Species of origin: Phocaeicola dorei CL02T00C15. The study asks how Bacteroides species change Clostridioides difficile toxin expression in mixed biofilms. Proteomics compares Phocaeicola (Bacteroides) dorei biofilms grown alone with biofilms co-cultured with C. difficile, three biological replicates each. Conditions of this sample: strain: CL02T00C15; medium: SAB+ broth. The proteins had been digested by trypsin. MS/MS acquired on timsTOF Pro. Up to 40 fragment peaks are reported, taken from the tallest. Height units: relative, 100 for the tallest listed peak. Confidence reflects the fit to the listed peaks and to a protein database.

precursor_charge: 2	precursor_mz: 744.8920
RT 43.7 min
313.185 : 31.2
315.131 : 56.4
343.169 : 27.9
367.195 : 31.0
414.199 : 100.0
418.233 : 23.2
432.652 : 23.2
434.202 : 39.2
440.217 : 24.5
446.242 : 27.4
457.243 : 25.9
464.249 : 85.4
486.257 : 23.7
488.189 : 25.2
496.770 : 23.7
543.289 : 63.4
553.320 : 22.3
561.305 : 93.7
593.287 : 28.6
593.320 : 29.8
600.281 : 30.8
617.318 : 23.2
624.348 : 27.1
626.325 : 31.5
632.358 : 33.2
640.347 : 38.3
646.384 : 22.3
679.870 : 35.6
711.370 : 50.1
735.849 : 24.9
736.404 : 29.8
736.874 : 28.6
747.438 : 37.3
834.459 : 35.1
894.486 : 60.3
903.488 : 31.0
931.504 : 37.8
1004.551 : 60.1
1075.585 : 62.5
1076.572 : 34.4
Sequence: ANEVATMQIIGDVK
P(correct): 0.90
Mods: none
Elemental formula: C63H109N17O22S
Backbone bonds with an ion: 5 of 13
Explained peaks:
| m/z | ion |
|---|---|
| 418.233 | y4 |
| 903.488 | y8 |
| 1004.551 | y9 +T |
| 1075.585 | y10 +A |
| 315.131 | b3 +ANE |
| 414.199 | b4 +V |